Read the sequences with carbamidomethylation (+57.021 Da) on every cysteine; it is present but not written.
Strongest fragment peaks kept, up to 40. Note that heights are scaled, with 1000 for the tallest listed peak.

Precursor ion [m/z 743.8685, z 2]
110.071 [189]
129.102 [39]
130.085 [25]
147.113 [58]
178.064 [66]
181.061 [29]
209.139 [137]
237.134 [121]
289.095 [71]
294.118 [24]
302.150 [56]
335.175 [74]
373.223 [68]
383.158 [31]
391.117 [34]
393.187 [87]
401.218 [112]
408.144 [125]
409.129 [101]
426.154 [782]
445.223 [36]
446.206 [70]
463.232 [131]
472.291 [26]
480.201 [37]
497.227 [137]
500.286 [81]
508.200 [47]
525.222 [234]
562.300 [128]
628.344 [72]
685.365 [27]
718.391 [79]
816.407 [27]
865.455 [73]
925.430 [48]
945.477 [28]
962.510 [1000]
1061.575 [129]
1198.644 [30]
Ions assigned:
  110.071 imm H
  129.102 y(1)-H2O
  130.085 y(1)-NH3
  147.113 y(1)
  209.139 int. HV-CO
  237.134 int. HV
  289.095 b(2)
  302.150 int. PFG
  335.175 y(3)
  401.218 int. VPFG
  408.144 b(3)-H2O
  409.129 b(3)-NH3
  426.154 b(3)
  445.223 y(4)-H2O
  446.206 y(4)-NH3
  463.232 y(4)
  497.227 a(4)
  500.286 int. PFGVV
  508.200 b(4)-NH3
  525.222 b(4)
  562.300 y(5)
  628.344 int. PFGVVQ
  718.391 y(7)
  865.455 y(8)
  925.430 b(8)
  945.477 y(9)-NH3
  962.510 y(9)
  1061.575 y(10)
  1198.644 y(11)
Interpretation: CQHVPFGVVQGMK 0.99
Theoretical neutral mass: 1485.7221 Da; Share of listed intensity explained: 90%; Measured neutral mass: 1485.722 Da

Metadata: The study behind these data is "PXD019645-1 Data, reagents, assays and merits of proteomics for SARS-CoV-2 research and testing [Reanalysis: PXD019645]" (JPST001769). Proteolysis was carried out with trypsin. Mass spectrometer used: Orbitrap Fusion Lumos.